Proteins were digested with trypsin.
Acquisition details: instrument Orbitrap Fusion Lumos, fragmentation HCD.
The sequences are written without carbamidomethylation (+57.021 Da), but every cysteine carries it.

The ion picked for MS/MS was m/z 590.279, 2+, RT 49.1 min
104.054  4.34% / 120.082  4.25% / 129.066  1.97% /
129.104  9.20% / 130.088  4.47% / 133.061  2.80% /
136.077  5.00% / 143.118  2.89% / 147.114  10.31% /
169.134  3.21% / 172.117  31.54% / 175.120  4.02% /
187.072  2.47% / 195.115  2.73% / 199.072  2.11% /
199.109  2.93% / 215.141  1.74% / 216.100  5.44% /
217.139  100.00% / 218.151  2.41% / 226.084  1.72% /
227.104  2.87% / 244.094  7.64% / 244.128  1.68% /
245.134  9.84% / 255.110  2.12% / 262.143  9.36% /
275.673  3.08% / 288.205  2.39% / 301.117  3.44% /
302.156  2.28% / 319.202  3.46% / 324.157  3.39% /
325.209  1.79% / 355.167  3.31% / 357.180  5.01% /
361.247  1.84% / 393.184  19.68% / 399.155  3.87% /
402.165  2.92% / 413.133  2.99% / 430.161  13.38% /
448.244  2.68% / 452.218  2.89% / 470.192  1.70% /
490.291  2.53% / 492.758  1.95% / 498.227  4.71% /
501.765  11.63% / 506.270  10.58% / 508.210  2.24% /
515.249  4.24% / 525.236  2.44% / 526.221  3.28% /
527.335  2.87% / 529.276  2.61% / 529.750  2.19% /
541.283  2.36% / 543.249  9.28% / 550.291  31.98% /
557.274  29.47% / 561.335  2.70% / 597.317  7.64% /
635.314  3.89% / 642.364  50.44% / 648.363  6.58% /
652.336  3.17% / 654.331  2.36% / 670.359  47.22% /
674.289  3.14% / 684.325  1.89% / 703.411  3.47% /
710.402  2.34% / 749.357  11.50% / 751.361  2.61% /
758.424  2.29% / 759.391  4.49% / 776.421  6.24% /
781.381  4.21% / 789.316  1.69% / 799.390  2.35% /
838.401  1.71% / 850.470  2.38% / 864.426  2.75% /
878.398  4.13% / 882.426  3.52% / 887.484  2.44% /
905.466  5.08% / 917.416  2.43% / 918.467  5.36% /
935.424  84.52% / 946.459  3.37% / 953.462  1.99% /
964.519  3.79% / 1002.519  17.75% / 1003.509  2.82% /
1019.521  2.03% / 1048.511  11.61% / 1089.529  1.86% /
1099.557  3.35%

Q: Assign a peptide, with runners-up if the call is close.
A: MIGENEIMDK, probability 99%

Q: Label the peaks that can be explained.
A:
147.114	y1
262.143	y2
393.184	y3
506.270	y4
635.314	y5
749.357	y6
878.398	y7
935.424	y8
1048.511	y9
245.134	b2
302.156	b3
674.289	b6
129.104	y1-H2O
130.088	y1-NH3
917.416	y8-H2O
217.139	a2
301.117	internal GEN
357.180	internal NEI
430.161	internal GENE
104.054	immonium M

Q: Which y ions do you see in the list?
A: y1, y2, y3, y4, y5, y6, y7, y8 and y9.

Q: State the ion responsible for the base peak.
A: The signal at m/z 217.139 is annotated a2: the first 2 residues (MI), charge 1+, minus CO.

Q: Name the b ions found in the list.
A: b2, b3 and b6.

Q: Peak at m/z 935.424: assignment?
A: Peak at m/z 935.424, assigned y8: the last 8 residues (GENEIMDK), charge 1+.